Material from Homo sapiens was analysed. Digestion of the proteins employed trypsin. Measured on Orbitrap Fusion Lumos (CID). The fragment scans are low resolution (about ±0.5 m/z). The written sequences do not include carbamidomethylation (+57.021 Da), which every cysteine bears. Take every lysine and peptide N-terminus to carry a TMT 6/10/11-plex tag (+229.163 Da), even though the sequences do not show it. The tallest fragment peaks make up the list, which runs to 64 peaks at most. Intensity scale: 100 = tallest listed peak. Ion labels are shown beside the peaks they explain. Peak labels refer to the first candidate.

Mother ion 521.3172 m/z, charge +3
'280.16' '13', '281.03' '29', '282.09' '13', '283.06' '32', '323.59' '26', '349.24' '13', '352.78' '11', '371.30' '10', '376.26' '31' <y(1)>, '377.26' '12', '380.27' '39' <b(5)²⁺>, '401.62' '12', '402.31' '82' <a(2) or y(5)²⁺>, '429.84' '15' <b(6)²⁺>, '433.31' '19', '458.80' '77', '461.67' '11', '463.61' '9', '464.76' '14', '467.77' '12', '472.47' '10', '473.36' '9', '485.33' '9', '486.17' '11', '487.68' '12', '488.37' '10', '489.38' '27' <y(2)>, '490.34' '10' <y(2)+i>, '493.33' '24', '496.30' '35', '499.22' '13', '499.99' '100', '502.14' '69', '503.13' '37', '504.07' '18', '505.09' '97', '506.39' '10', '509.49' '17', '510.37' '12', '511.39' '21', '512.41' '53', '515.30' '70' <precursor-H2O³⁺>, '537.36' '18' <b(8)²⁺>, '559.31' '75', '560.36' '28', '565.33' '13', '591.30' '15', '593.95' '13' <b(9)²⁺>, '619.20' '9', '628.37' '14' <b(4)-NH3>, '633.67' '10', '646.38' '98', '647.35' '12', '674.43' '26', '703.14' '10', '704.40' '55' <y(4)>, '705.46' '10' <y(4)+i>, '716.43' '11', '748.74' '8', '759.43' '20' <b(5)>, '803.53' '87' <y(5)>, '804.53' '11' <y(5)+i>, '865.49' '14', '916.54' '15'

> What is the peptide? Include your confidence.
SITNNVSQIK (strong)

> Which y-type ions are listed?
y1, y2, y4 and y5.